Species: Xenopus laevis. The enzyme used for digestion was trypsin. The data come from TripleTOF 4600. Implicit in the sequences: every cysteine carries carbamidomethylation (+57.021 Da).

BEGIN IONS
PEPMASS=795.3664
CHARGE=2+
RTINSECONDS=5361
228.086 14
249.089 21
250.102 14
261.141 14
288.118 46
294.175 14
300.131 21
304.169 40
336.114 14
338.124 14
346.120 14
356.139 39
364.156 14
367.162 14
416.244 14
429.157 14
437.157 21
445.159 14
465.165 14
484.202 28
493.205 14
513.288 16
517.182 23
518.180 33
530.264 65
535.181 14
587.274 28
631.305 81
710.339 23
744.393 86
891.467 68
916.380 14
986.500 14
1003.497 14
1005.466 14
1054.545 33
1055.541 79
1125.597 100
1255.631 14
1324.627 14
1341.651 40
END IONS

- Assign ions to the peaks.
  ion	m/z
b2	249.089
internal SEA	288.118
y2	304.169
b4	465.165
y4	530.264
y5	631.305
y6	744.393
y7	891.467
y8	1054.545
y11-NH3	1324.627
y11	1341.651

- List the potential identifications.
  M[Oxidation]TSEAYFLTPEER (confidence 99%)

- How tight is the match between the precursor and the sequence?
  Calculated m/z: 795.3612; error: +6.5 ppm.

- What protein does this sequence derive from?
  4a-hydroxytetrahydrobiopterin dehydratase (pcbd2.L, A0A8J0PUH7), residues 30 to 42; number of other genes with the same peptide: 1.